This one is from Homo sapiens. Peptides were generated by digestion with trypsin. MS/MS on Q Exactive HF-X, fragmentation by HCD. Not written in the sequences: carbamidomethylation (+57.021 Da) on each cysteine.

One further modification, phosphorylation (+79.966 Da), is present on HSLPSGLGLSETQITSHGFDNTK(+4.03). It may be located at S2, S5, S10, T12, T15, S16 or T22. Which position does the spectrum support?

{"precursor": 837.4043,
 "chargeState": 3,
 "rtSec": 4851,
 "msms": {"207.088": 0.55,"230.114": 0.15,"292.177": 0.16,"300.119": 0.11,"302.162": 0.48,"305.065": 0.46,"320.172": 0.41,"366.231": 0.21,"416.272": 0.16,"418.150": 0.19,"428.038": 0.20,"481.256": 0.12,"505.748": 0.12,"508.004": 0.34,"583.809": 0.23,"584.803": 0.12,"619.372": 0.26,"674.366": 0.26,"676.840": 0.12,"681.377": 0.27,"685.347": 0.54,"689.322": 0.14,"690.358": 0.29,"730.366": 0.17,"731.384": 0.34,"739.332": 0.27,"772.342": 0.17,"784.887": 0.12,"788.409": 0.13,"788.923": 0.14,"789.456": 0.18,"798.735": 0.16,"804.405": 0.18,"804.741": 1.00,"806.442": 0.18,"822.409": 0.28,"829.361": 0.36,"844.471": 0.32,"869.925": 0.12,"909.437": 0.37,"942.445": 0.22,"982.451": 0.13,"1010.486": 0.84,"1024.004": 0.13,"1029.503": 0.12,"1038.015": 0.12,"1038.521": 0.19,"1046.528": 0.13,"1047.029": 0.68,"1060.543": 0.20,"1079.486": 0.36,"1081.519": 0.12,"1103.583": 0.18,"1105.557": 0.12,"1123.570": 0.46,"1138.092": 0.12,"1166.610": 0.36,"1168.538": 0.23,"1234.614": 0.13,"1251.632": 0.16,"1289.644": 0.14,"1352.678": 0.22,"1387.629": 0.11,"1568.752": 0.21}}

The answer is S2, corresponding to HS(+79.97)LPSGLGLSETQITSHGFDNTK(+4.03). The ion evidence from b2 at 305.065, b3 at 418.150 and y20(2+) at 1047.029 matches a modified S2 and not a modification on S5. The site that agrees with b2 at 305.065, b8 at 829.361 and y20(2+) at 1047.029 is S2 and not S10. The assignment to S2 agrees with b2 at 305.065, b8 at 829.361 and y20(2+) at 1047.029, while the assignment to T12 does not.

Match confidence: 0.99
Peaks accounted for: 366.23 = y3 | 481.26 = y4 | 685.35 = y6 | 822.41 = y7 | 909.44 = y8 | 1010.49 = y9 | 505.75 = y9(2+) | 1123.57 = y10 | 1251.63 = y11 | 1352.68 = y12 | 676.84 = y12(2+) | 1568.75 = y14 | 784.89 = y14(2+) | 869.93 = y16(2+) | 1047.03 = y20(2+) | 305.07 = b2 | 418.15 = b3 | 772.34 = b7 | 829.36 = b8 | 942.45 = b9 | 1387.63 = b13 | 1105.56 = y10-H2O | 1234.61 = y11-NH3 | 1038.02 = y20-H2O(2+) | 1038.52 = y20-NH3(2+) | 1138.09 = y22-H3PO4(2+) | 207.09 = b2-H3PO4 | 320.17 = b3-H3PO4 | 674.37 = b7-H3PO4 | 731.38 = b8-H3PO4 | 844.47 = b9-H3PO4 | 1060.54 = b11-H3PO4 | 1289.64 = b13-H3PO4 | 1024.00 = b20-H3PO4(2+) | 804.74 = precursor-H3PO4(3+) | 230.11 = int TQ